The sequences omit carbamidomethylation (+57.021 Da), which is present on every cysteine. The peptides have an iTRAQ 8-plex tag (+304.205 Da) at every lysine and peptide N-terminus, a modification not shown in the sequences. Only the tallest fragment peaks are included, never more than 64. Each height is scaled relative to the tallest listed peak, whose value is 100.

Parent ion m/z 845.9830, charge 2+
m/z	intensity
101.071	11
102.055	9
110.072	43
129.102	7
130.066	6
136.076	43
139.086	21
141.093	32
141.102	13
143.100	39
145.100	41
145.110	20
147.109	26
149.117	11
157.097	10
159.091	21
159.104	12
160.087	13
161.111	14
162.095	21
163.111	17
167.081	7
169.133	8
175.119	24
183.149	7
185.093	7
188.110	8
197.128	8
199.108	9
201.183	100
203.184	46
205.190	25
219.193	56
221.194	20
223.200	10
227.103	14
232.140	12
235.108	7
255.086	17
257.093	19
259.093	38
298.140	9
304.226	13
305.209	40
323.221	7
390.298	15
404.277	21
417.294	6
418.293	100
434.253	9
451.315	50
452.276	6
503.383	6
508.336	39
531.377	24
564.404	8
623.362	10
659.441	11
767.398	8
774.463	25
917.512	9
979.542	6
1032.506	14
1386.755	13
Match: LLQDFFN(+0.98)GK
Match probability: 0.99
Mods: deamidation on N7
Molecular formula: C65[13C]14H123N17[15N]2O21
Theoretical neutral mass: 1689.9551 Da
Matched intensity: 25%
Backbone bonds with an ion: 7 of 8
Order not shown by the fragments: none
What each peak is:
101.071	11	Q immonium
102.055	9	unassigned
110.072	43	unassigned
129.102	7	unassigned
130.066	6	unassigned
136.076	43	unassigned
139.086	21	unassigned
141.093	32	unassigned
141.102	13	unassigned
143.100	39	unassigned
145.100	41	unassigned
145.110	20	unassigned
147.109	26	unassigned
149.117	11	unassigned
157.097	10	unassigned
159.091	21	unassigned
159.104	12	unassigned
160.087	13	unassigned
161.111	14	unassigned
162.095	21	unassigned
163.111	17	unassigned
167.081	7	unassigned
169.133	8	unassigned
175.119	24	unassigned
183.149	7	unassigned
185.093	7	unassigned
188.110	8	unassigned
197.128	8	unassigned
199.108	9	unassigned
201.183	100	unassigned
203.184	46	unassigned
205.190	25	unassigned
219.193	56	unassigned
221.194	20	unassigned
223.200	10	unassigned
227.103	14	unassigned
232.140	12	unassigned
235.108	7	unassigned
255.086	17	unassigned
257.093	19	unassigned
259.093	38	unassigned
298.140	9	unassigned
304.226	13	unassigned
305.209	40	whole tag
323.221	7	unassigned
390.298	15	a1+
404.277	21	unassigned
417.294	6	unassigned
418.293	100	b1+
434.253	9	unassigned
451.315	50	y1+
452.276	6	unassigned
503.383	6	a2+
508.336	39	y2+
531.377	24	b2+
564.404	8	unassigned
623.362	10	y3+
659.441	11	b3+
767.398	8	unassigned
774.463	25	b4+
917.512	9	unassigned
979.542	6	unassigned
1032.506	14	unassigned
1386.755	13	unassigned

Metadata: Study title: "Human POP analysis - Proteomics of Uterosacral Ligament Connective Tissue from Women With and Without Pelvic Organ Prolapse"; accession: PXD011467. Sample origin: Homo sapiens. Recorded for this sample: material: uterosacral ligament connective tissue. Protein digestion was performed with trypsin. Mass spectrometer used: Q Exactive.